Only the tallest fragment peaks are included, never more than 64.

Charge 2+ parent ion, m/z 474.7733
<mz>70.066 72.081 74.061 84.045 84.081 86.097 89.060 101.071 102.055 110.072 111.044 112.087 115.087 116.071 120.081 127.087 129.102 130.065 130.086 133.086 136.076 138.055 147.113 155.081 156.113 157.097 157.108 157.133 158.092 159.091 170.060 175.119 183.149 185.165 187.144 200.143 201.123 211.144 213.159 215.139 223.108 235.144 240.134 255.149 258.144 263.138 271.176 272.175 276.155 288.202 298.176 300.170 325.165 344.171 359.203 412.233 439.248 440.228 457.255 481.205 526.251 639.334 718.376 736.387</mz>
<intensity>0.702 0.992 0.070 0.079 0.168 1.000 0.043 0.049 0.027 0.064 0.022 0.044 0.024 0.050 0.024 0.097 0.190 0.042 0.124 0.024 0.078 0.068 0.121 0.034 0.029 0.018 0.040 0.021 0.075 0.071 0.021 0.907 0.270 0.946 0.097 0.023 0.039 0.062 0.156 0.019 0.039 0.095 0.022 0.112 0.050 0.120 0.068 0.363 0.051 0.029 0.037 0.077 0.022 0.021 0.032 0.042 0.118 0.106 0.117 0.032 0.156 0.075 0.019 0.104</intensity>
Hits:
- VLPLSYEK (secure)
Mods: none; Theoretical neutral mass: 947.5328 Da; Precursor error: -0.8 ppm; Cleavages seen: 5 of 7; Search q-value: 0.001; Source protein: Aspartokinase (BG04_4442, A0A0B6AJH7); Species: Priestia megaterium; Measured neutral mass: 947.532 Da
Assignments: 86.097: imm L/I, 72.081: imm V, 185.165: a2, 70.066: imm P, 183.149: internal-LP-CO, 129.102: y1-H2O, 84.081: imm K-NH3, 213.159: b2, 526.251: y4, 130.086: y1-NH3, 147.113: y1, 736.387: y6, 84.045: imm E-H2O, 136.076: imm Y, 639.334: y5, 211.144: internal-LP, 276.155: y2, 258.144: y2-H2O, 201.123: internal-LS, 298.176: internal-PLS, 102.055: imm E, 718.376: y6-H2O

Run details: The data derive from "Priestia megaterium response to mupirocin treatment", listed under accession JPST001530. Origin (species): Priestia megaterium NBRC 15308 = ATCC 14581. Proteins were digested with trypsin. These spectra were measured on Q Exactive.